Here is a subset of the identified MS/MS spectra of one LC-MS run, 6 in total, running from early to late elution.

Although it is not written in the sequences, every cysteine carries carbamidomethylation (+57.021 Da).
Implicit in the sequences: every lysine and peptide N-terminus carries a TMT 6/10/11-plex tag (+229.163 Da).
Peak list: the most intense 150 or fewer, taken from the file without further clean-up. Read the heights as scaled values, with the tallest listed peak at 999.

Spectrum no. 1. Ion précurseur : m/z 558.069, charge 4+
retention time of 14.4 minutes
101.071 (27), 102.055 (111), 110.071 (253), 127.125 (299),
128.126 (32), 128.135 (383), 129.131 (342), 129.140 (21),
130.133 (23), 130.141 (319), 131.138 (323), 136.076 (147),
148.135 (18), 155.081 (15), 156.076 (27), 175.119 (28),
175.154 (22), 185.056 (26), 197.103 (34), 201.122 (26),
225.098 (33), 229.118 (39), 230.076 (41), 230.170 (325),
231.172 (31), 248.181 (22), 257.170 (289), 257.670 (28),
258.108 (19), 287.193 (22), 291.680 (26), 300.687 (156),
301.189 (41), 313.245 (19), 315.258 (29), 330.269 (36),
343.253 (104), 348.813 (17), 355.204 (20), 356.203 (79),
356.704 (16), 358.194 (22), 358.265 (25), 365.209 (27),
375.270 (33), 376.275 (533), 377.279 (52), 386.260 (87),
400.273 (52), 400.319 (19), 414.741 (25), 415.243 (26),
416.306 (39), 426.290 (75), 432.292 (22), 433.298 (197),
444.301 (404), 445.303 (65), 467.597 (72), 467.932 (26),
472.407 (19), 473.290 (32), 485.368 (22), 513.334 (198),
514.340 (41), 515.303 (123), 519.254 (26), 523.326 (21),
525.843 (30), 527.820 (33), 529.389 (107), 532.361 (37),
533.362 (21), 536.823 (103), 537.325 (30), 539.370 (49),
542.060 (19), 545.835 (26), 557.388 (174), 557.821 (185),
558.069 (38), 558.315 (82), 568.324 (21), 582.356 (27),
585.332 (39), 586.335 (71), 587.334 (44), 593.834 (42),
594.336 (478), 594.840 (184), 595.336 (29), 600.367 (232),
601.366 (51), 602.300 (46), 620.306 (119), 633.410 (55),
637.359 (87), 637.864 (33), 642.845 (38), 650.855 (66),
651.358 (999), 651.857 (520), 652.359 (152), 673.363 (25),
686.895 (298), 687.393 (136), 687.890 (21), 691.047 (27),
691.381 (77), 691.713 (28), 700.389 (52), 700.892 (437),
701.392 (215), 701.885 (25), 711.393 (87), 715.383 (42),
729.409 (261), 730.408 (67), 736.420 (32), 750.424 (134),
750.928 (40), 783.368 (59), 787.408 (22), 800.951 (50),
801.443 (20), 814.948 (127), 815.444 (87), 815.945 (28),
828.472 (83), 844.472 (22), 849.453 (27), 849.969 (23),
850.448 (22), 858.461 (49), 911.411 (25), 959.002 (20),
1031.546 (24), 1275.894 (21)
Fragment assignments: y1 +K (376.28), y2 +H (513.33), y2++ (257.17), y3 +S (600.37), y3++ (300.69), y4 +E (729.41), y4++ (365.21), y5 +V (828.47), y5++ (414.74), b1 +G (287.19), b2 +V (386.26), b3 +E (515.30), b4 +A (586.34), b5 +E (715.38), b6++ +K (536.82), b7++ +D (594.34), b8++ +N (651.36), b9++ +V (700.89), b10++ +V (750.42), b11++ +E (814.95), b12++ +S (858.46), y3-H2O (582.36), y3-H2O++ (291.68), y4-H2O (711.39), y4-H2O++ (356.20), b4-H2O (568.32), b6-H2O++ (527.82), b7-H2O++ (585.33), b8-NH3++ (642.85), b12-H2O++ (849.45), a2 (358.27), precursor++++ (557.82), int. SH-CO (197.10), int. VE-CO (201.12), int. SH (225.10), int. VE (229.12), int. DN (230.08), int. KD (473.29), int. KDN (587.33), E immonium (102.06), H immonium (110.07), whole tag (230.17), reporter (127.13), reporter (128.13), reporter (128.14), reporter (129.13), reporter (129.14), reporter (130.13), reporter (130.14), reporter (131.14), whole tag M+1 (231.17), y2++ M+1 (257.67), y3++ M+1 (301.19), y4-H2O++ M+1 (356.70), y1 M+1 (377.28), y5++ M+1 (415.24), y2 M+1 (514.34), b6++ M+1 (537.33), precursor++++ M+1 (558.07), precursor++++ M+2 (558.32), b7++ M+1 (594.84), y3 M+1 (601.37), b8++ M+1 (651.86), b8++ M+2 (652.36), b9++ M+1 (701.39), y4 M+1 (730.41), b10++ M+1 (750.93), b11++ M+1 (815.44), b11++ M+2 (815.95)
Best hit: GVEAEKDNVVESHK picked at isotope +1
ID confidence: 99%
Calculated monoisotopic mass: 2227.2417 Da
Explained intensity: 72%
Cleavages seen: 13 of 13
Taxon: Gallus gallus

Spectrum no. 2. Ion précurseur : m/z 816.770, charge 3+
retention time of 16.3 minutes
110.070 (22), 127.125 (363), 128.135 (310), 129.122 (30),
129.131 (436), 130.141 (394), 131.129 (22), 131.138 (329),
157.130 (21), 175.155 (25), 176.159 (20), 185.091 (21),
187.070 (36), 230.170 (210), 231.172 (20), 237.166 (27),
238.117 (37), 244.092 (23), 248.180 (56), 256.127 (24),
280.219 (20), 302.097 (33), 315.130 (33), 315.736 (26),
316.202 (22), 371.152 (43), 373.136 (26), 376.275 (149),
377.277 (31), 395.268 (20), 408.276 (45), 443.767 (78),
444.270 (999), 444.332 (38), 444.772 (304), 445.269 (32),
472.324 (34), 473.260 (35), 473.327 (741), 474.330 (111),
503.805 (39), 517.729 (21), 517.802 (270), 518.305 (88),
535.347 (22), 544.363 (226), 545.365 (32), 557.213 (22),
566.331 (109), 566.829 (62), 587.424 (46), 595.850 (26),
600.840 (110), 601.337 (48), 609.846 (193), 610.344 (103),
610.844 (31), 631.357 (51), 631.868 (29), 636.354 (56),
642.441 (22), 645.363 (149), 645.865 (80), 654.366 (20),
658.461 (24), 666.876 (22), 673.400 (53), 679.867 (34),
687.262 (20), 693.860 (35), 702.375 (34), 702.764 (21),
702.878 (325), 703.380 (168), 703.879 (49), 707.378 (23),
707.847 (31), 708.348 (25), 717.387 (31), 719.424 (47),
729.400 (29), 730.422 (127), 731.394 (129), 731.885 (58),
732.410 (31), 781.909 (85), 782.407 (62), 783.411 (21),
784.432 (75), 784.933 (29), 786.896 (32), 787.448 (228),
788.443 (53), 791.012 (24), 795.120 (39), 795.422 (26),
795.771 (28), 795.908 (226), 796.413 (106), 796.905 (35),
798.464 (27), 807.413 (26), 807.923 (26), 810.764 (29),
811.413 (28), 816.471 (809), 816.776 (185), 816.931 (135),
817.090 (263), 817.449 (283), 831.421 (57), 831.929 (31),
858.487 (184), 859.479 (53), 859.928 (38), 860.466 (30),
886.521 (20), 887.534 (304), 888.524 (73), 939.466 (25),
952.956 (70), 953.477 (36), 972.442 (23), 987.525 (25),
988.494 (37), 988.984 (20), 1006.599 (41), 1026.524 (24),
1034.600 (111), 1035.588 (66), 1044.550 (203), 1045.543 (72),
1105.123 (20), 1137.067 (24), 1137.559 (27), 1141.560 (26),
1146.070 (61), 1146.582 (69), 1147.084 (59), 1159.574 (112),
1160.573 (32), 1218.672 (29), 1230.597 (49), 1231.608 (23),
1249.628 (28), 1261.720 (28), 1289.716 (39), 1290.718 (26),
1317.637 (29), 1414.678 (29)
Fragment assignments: y1 +K (376.28), y2 +P (473.33), y2++ (237.17), y3 +A (544.36), y4 +E (673.40), y5 +G (730.42), y6 +G (787.45), y7 +A (858.49), y8 +E (987.53), y9 +G (1044.55), y10 +N[Deamidated] (1159.57), y11 +A (1230.60), y12 +S (1317.64), y13 +P (1414.68), y13++ (707.85), b1 +K (587.42), b2 +A (658.46), b5 +GGD (887.53), b5++ (444.27), b6 +F (1034.60), b6++ (517.80), b7++ +P (566.33), b8 +S (1218.67), b8++ (609.85), b9 +A (1289.72), b9++ (645.36), b10++ +N[Deamidated] (702.88), b11++ +G (731.39), b12++ +E (795.91), b13++ +A (831.42), b14++ +G (859.93), b16++ +GE (952.96), b17++ +A (988.49), y9-H2O (1026.52), y10-H2O (1141.56), b8-H2O++ (600.84), b9-H2O++ (636.35), b10-H2O++ (693.86), b12-H2O++ (786.90), a6 (1006.60), a9 (1261.72), precursor-H2O+++ (810.76), int. PS (185.09), int. AN[Deamidated] (187.07), int. PSA-H2O (238.12), int. AN[Deamidated]G (244.09), int. PSA (256.13), int. N[Deamidated]GE (302.10), int. GEAG (315.13), int. PSAN[Deamidated] (371.15), int. AN[Deamidated]GE (373.14), int. PSAN[Deamidated]GE (557.21), whole tag (230.17), reporter (127.13), reporter (128.14), reporter (129.13), reporter (130.14), reporter (131.14), whole tag M+1 (231.17), y1 M+1 (377.28), b5++ M+1 (444.77), b5++ M+2 (445.27), y2 M+1 (474.33), b6++ M+1 (518.31), y3 M+1 (545.37), b7++ M+1 (566.83), b8-H2O++ M+1 (601.34), b8++ M+1 (610.34), b8++ M+2 (610.84), b9++ M+1 (645.87), b10++ M+1 (703.38), b10++ M+2 (703.88), y13++ M+1 (708.35), b12++ M+1 (796.41), b13++ M+1 (831.93), y10 M+1 (1160.57), y11 M+1 (1231.61), b9 M+1 (1290.72)
Best hit: KAGGDFPSAN[Deamidated]GEAGGEAPK
ID confidence: 99%
Calculated monoisotopic mass: 2447.2901 Da
Explained intensity: 70%
Cleavages seen: 16 of 18
Taxon: Gallus gallus

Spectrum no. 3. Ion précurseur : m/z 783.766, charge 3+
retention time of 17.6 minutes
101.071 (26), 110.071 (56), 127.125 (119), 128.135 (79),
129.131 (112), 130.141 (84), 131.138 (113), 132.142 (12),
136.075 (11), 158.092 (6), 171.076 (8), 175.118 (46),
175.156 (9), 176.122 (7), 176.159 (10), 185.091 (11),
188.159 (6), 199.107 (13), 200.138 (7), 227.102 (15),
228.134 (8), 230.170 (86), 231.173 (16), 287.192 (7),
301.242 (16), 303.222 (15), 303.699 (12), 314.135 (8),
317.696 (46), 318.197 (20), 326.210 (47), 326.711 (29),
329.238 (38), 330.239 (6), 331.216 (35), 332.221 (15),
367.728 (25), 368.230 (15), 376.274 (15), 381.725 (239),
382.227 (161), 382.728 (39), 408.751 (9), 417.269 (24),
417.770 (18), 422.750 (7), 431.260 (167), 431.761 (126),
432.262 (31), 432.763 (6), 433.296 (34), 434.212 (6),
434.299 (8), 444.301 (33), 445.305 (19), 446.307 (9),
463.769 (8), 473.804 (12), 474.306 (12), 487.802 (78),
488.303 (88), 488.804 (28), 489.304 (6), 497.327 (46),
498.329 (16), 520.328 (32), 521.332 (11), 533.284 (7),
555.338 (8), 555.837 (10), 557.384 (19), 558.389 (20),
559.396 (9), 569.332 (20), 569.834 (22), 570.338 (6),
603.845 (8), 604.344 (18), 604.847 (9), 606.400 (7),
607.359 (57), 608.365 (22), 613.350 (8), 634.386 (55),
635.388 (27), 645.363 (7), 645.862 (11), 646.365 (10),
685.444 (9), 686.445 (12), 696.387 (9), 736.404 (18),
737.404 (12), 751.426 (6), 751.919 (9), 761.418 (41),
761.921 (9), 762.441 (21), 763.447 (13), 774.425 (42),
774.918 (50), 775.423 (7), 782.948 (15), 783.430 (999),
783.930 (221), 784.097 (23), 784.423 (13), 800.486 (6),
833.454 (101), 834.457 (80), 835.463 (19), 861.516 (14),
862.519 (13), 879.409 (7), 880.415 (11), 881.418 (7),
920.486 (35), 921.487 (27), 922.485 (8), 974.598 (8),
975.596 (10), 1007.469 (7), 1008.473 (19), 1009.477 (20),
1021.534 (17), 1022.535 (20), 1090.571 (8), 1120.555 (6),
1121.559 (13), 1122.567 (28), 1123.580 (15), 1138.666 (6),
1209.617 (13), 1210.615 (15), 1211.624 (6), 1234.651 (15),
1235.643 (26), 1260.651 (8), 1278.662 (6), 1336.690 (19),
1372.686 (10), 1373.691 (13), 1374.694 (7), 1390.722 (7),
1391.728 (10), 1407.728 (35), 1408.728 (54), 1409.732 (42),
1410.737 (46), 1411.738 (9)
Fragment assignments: y1 +K (376.27), y2 +G (433.30), y3 +S (520.33), y4 +S (607.36), y5 +E (736.40), y6 +P (833.45), y7 +S (920.49), y8 +T (1021.53), y10 +ST (1209.62), y11 +Y (1372.69), b1 +V (329.24), b3 +PA (497.33), b4 +H (634.39), b4++ (317.70), b5 +Q (762.44), b5++ (381.73), b6 +V (861.52), b6++ (431.26), b7 +L (974.60), b7++ (487.80), b8++ +Y (569.33), b6-NH3++ (422.75), b9-H2O++ (603.85), a1 (301.24), int. SP (185.09), int. PE-CO (199.11), int. QV-CO (200.14), int. PE (227.10), int. QV (228.13), int. SPE (314.14), int. PAHQ (434.21), int. PAHQV (533.28), int. PAHQVL (646.37), Q immonium (101.07), H immonium (110.07), Y immonium (136.08), whole tag (230.17), reporter (127.13), reporter (128.14), reporter (129.13), reporter (130.14), reporter (131.14), reporter M+1 (132.14), whole tag M+1 (231.17), b4++ M+1 (318.20), b1 M+1 (330.24), b5++ M+1 (382.23), b5++ M+2 (382.73), b6++ M+1 (431.76), b6++ M+2 (432.26), b6++ M+3 (432.76), y2 M+1 (434.30), b7++ M+1 (488.30), b7++ M+2 (488.80), b7++ M+3 (489.30), b3 M+1 (498.33), y3 M+1 (521.33), b8++ M+1 (569.83), b8++ M+2 (570.34), b9-H2O++ M+1 (604.34), b9-H2O++ M+2 (604.85), y4 M+1 (608.37), b4 M+1 (635.39), y5 M+1 (737.40), b5 M+1 (763.45), y6 M+1 (834.46), y6 M+2 (835.46), b6 M+1 (862.52), y7 M+1 (921.49), y7 M+2 (922.49), b7 M+1 (975.60), y8 M+1 (1022.54), y10 M+1 (1210.62), y10 M+2 (1211.62), y11 M+1 (1373.69), y11 M+2 (1374.69)
Best hit: VPAHQVLYSTTSPESSGK picked at isotope +3
ID confidence: 99%
Calculated monoisotopic mass: 2345.2633 Da
Explained intensity: 53%
Cleavages seen: 15 of 17
Taxon: Gallus gallus

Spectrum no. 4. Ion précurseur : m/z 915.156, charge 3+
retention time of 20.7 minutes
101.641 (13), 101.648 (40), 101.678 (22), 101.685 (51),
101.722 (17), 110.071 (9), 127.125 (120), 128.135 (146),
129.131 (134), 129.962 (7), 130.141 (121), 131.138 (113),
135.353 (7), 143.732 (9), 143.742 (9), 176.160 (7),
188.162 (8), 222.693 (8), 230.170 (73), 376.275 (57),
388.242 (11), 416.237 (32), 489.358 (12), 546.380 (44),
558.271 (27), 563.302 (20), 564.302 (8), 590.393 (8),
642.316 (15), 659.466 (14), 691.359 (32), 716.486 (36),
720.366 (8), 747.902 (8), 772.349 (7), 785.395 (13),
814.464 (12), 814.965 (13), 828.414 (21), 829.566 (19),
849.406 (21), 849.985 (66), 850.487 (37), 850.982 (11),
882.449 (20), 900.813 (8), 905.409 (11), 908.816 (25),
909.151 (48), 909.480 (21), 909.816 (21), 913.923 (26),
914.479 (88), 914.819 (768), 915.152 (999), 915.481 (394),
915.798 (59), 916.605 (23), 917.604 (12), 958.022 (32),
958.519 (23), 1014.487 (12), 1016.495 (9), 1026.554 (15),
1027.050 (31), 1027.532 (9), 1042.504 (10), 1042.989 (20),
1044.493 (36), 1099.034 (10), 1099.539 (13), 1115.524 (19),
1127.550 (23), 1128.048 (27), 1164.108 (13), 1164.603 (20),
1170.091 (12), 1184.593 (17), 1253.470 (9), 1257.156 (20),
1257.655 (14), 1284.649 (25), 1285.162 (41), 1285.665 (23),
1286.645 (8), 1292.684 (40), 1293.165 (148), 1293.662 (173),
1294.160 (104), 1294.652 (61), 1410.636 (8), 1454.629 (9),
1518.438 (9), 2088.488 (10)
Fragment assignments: y1 +K (376.28), y2 +L (489.36), y3 +G (546.38), y4 +L (659.47), y5 +G (716.49), y6 +L (829.57), y13++ (814.46), y14++ +A (849.99), y16++ +SE (958.02), y17++ +H (1026.55), y19++ +FQ (1164.11), b2 +GE (416.24), b3 +F (563.30), b4 +Q (691.36), b5 +H (828.41), b7 +SE (1044.49), b8 +A (1115.52), b8++ (558.27), b10++ +PA (642.32), b11++ +R (720.37), b13++ +EE (849.41), b17++ (1042.50), b18++ +L (1099.03), b19++ +G (1127.55), b14-NH3++ (905.41), a2 (388.24), a7 (1016.50), precursor-H2O+++ (908.82), precursor-NH3+++ (909.15), precursor+++ (914.82), H immonium (110.07), whole tag (230.17), reporter (127.13), reporter (128.14), reporter (129.13), reporter (130.14), reporter (131.14), b3 M+1 (564.30), y13++ M+1 (814.97), y14++ M+1 (850.49), y14++ M+2 (850.98), precursor-NH3+++ M+1 (909.48), precursor-NH3+++ M+2 (909.82), precursor+++ M+1 (915.15), precursor+++ M+2 (915.48), y16++ M+1 (958.52), y17++ M+1 (1027.05), b18++ M+1 (1099.54), b19++ M+1 (1128.05), y19++ M+1 (1164.60)
Best hit: GEFQHSEAPAREEESLGLGLK picked at isotope +1
ID confidence: 99%
Calculated monoisotopic mass: 2741.4390 Da
Explained intensity: 75%
Cleavages seen: 15 of 20

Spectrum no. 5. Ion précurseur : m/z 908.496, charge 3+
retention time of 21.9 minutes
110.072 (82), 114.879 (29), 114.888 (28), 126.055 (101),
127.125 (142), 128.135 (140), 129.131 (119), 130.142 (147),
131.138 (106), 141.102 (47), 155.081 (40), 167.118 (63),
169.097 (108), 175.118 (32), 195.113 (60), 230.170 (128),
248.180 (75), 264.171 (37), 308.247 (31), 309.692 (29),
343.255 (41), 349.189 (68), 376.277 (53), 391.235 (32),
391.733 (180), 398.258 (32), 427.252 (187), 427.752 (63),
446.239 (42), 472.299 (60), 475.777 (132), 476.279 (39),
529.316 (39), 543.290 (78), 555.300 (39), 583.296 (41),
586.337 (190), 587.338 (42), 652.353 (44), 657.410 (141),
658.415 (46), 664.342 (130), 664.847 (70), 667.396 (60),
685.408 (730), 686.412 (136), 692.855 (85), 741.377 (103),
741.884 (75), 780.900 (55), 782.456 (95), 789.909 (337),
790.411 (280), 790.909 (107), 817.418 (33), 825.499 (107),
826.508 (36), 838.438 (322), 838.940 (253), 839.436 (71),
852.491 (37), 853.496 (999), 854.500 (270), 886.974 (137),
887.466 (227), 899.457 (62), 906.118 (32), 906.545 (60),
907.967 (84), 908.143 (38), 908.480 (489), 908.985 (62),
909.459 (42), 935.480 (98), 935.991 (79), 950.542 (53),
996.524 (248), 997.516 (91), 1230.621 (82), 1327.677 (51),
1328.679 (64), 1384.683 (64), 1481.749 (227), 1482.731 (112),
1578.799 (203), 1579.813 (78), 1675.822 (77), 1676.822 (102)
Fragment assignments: y1 +R (175.12), y11 (899.46), y12 +P (996.52), y14 +PH (1230.62), y15 +P (1327.68), y15++ (664.34), y16 +G (1384.68), y16++ (692.86), y17 +P (1481.75), y17++ (741.38), y18 +P (1578.80), y18++ (789.91), y19++ +P (838.44), y20++ +P (886.97), y21++ +P (935.48), b1 +L (343.26), b2 +E (472.30), b3 +G (529.32), b4 +G (586.34), b5 +V (685.41), b6 +P (782.46), b7 +A (853.50), b8 +P (950.54), y18-H2O++ (780.90), b5-H2O (667.40), a5 (657.41), a7 (825.50), int. PA-CO (141.10), int. PG (155.08), int. PP-CO (167.12), int. PA (169.10), int. PP (195.11), int. PPPPG (446.24), int. PPPPPG (543.29), int. PPGPPH (583.30), H immonium (110.07), whole tag (230.17), reporter (127.13), reporter (128.14), reporter (129.13), reporter (130.14), reporter (131.14), b4 M+1 (587.34), a5 M+1 (658.42), y15++ M+1 (664.85), b5 M+1 (686.41), y17++ M+1 (741.88), y18++ M+1 (790.41), y18++ M+2 (790.91), a7 M+1 (826.51), y19++ M+1 (838.94), y19++ M+2 (839.44), b7 M+1 (854.50), y15 M+1 (1328.68), y18 M+1 (1579.81)
Best hit: LEGGVPAPPPPPGPPHPAGSAAVGGPGR picked at isotope +1
ID confidence: 99%
Calculated monoisotopic mass: 2721.4554 Da
Explained intensity: 73%
Cleavages seen: 17 of 27
Taxon: Gallus gallus

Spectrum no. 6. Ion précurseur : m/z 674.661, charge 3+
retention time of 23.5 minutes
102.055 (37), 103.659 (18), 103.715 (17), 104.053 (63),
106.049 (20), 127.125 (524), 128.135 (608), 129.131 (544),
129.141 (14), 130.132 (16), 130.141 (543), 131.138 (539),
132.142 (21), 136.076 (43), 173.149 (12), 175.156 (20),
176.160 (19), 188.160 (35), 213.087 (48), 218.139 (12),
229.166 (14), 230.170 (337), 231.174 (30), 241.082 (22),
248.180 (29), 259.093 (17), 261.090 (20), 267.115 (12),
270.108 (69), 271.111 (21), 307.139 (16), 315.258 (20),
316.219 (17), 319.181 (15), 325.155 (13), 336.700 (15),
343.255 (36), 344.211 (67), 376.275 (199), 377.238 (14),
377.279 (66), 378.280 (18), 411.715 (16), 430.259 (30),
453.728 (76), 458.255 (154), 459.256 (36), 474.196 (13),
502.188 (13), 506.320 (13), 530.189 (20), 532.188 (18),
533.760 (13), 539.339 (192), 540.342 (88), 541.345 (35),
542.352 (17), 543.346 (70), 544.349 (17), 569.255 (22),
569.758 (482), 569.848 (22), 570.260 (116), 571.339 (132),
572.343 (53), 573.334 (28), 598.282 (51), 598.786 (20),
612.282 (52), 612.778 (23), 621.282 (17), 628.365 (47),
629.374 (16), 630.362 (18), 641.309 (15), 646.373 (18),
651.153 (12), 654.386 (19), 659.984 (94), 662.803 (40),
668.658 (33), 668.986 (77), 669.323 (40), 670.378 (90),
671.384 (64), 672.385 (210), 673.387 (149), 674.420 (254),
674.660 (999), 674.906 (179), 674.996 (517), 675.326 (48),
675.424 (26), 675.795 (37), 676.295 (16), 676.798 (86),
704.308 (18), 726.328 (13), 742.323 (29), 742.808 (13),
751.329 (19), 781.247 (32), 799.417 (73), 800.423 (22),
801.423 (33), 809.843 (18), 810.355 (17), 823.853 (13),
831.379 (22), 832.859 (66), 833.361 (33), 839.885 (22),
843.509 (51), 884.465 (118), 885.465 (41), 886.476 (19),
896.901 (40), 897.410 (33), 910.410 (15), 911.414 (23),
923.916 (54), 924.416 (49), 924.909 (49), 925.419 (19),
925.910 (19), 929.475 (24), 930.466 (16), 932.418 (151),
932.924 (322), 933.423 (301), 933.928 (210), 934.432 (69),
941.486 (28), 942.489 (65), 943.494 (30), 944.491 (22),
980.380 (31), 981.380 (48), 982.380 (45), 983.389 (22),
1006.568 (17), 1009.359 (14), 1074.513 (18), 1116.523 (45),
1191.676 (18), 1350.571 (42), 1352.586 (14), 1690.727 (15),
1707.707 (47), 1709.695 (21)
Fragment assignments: y1 +K (376.28), y2 +Y (539.34), y3 +M (670.38), y4 +E (799.42), y7++ +GME[Cation:Na] (569.76), y9 +PD (1350.57), y10++ +T (726.33), y12++ +NI (839.89), b1 +N (344.21), b2 +N (458.26), b3 +I (571.34), b4 +T (672.39), b6 +PD (884.47), b7 +G (941.49), b10 +ME[Cation:Na]E (1352.59), y12-NH3++ (831.38), a1 (316.22), a2 (430.26), a3 (543.35), precursor-H2O+++ (668.66), precursor-NH3+++ (668.99), precursor+++ (674.66), int. PD (213.09), int. EM (261.09), int. PDG (270.11), E immonium (102.06), M immonium (104.05), Y immonium (136.08), whole tag (230.17), reporter (127.13), reporter (128.14), reporter (129.13), reporter (129.14), reporter (130.13), reporter (130.14), reporter (131.14), reporter M+1 (132.14), whole tag M+1 (231.17), int. PDG M+1 (271.11), y1 M+1 (377.28), y1 M+2 (378.28), b2 M+1 (459.26), y2 M+1 (540.34), y2 M+2 (541.35), y2 M+3 (542.35), a3 M+1 (544.35), y7++ M+1 (570.26), b3 M+1 (572.34), precursor-NH3+++ M+1 (669.32), y3 M+1 (671.38), b4 M+1 (673.39), precursor+++ M+1 (675.00), precursor+++ M+2 (675.33), y4 M+1 (800.42), b6 M+1 (885.47), b6 M+2 (886.48)
Best hit: NNITPDGMEEMYK and a sodium ion in place of a proton (+21.982 Da), position not fixed by the fragments
ID confidence: 90%
Taxon: Gallus gallus

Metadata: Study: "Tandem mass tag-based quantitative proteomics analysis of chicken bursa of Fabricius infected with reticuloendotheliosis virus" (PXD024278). The sample was sourced from Gallus gallus. Bursa ground in liquid nitrogen, TCA/acetone precipitation, SDS lysis, trypsin digestion, TMT labelling and pooling, high-pH reversed-phase fractionation into 6 fractions; nanoLC (EASY-nLC 1000) Q Exactive Plus DDA. Recorded for this sample: strain: specific-pathogen-free chicken; material: bursa of Fabricius; fraction: 5. Protein cleavage by trypsin. Peptides were fragmented with HCD and the spectra were recorded on Q Exactive Plus.